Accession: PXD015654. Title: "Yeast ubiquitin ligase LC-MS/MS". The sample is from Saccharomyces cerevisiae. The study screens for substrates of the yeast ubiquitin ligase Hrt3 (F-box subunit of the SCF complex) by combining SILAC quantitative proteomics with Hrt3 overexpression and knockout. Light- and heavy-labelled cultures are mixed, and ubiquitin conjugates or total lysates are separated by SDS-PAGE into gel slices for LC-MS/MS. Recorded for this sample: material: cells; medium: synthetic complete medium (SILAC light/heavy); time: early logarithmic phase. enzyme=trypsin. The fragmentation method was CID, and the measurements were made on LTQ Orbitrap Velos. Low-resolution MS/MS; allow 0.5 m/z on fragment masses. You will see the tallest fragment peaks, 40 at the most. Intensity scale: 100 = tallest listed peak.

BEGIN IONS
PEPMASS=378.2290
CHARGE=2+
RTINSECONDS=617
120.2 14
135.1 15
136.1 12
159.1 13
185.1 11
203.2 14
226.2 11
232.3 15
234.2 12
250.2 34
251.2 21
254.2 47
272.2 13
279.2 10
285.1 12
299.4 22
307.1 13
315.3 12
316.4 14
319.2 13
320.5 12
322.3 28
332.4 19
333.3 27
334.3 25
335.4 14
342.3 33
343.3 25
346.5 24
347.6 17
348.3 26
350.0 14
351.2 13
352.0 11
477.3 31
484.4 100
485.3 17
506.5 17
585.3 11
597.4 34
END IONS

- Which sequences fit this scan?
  {"ASLPHPK(+6.02)": 0.95}

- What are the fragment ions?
  135.1 is y1-H2O, 159.1 is b2, 232.3 is y2-H2O, 250.2 is y2, 254.2 is b3-H2O, 272.2 is b3, 299.4 is y5^2, 484.4 is y4, 485.3 is y4+i, 506.5 is b5, 585.3 is b6-H2O, 597.4 is y5

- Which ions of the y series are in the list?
  y2, y4 and y5.

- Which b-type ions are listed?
  b2, b3 and b5.

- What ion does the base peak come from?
  The peak at m/z 484.4 comes from y4, that is, the last 4 residues (PHPK), charge 1+.